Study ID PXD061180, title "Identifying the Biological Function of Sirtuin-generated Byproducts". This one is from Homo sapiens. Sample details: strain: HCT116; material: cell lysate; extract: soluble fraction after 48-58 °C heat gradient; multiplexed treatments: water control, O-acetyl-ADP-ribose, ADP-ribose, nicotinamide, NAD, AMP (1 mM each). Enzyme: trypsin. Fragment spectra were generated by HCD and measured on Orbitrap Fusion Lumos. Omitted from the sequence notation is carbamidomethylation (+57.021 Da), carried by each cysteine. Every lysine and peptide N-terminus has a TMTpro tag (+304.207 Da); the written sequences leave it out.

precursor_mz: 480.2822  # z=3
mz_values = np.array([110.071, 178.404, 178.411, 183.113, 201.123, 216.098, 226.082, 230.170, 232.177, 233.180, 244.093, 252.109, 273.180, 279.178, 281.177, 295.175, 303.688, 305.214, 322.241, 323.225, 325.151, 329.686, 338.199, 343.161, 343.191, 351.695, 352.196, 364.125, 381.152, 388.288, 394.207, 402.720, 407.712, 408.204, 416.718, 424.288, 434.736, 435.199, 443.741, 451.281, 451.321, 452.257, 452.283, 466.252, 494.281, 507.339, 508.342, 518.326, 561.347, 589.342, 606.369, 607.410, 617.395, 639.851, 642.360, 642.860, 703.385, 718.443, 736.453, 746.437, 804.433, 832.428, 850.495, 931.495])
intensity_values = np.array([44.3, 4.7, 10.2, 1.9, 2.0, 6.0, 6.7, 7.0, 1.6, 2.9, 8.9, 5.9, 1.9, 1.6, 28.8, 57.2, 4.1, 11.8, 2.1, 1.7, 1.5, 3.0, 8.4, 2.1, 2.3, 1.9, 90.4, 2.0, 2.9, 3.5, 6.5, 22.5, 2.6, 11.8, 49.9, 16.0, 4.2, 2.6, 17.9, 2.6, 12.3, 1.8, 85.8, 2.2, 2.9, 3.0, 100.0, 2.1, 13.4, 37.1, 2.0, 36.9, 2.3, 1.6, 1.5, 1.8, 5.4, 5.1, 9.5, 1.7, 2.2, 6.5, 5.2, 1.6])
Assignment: FHNEVGK
Probability correct: 99%
PTMs: only the fixed ones
Formula: C53[13C]14H105N13[15N]4O17
Calculated monoisotopic mass: 1437.8225 Da
Precursor mass error: +1.5 ppm
Explained intensity: 80%
Cleavages seen: 6 of 6
Protein: ADP-ribosylation factor-binding protein GGA3 (GGA3, Q9NZ52)
Matched peaks: y1 at 451.321 | y2 at 508.342 | y3 at 607.410 | y4 at 736.453 | y5 at 850.495 | y6^2+ at 494.281 | b1 at 452.283 | b2 at 589.342 | b2^2+ at 295.175 | b3 at 703.385 | b3^2+ at 352.196 | b4 at 832.428 | b4^2+ at 416.718 | b5 at 931.495 | b5^2+ at 466.252 | y4-18 at 718.443 | b3-18^2+ at 343.191 | b4-18^2+ at 407.712 | b4-17^2+ at 408.204 | a1 at 424.288 | a2 at 561.347 | a4 at 804.433 | internal-NE-28 at 216.098 | internal-NE-18 at 226.082 | internal-NE at 244.093 | internal-HN at 252.109 | internal-NEV-18 at 325.151 | internal-NEV at 343.161 | internal-HNE at 381.152 | imm H at 110.071 | tag ion at 305.214